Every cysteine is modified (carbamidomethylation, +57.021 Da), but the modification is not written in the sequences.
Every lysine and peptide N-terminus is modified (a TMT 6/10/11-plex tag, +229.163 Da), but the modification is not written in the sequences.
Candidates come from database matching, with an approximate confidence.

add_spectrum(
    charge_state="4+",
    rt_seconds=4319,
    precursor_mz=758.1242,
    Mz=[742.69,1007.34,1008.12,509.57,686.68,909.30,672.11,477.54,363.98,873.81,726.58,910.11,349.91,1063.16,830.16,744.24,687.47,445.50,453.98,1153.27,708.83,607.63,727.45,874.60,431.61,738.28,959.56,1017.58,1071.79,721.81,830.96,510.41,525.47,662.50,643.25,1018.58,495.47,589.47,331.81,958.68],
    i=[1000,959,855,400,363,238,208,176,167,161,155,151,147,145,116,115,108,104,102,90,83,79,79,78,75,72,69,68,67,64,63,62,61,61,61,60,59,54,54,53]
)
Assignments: 363.98 (b(4)^2), 445.50 (b(5)^2), 509.57 (b(6)^2), 589.47 (b(3)), 607.63 (b(8)^2), 686.68 (y(12)^2), 726.58 (b(4)), 727.45 (b(4) isotope), 742.69 (y(6)), 744.24 (y(13)^2), 830.16 (b(13)^2), 873.81 (y(16)^2), 909.30 (y(17)^2), 958.68 (y(18)^2), 1007.34 (y(19)^2), 1017.58 (b(6))
Proposed sequence: LM[Oxidation]VHYQPVAGSDDWGSTPTEQGRPR (0.90)
Modified residues: oxidation on M2 | Molecular formula: C128[13C]4H202N37[15N]O42S | Monoisotopic mass: 3028.4664 Da | Precursor error: +0.4 ppm | Matched intensity: 58% | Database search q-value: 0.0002 | Source protein: Triacylglycerol hydrolase DDHD2 (DDHD2, O94830) | Residues: 168-192 | Taxon: Homo sapiens | Order taken from the database: L1-V3, G10-D12, W14-T19, E20-R25

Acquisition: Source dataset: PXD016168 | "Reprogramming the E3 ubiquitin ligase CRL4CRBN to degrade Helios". The sample derives from Homo sapiens. Sample details: run type: fraction series; strain: Jurkat; material: cells; health: T-cell acute lymphoblastic leukemia cell line; time: 4 hours; tmt channels: vehicle (DMSO) x3, ALV1 1 µM, ALV2 1 µM; fraction: 17. Cleavage enzyme: trypsin. Setup: Orbitrap Fusion Lumos, CID. MS2 resolution: low (0.5 m/z tolerance).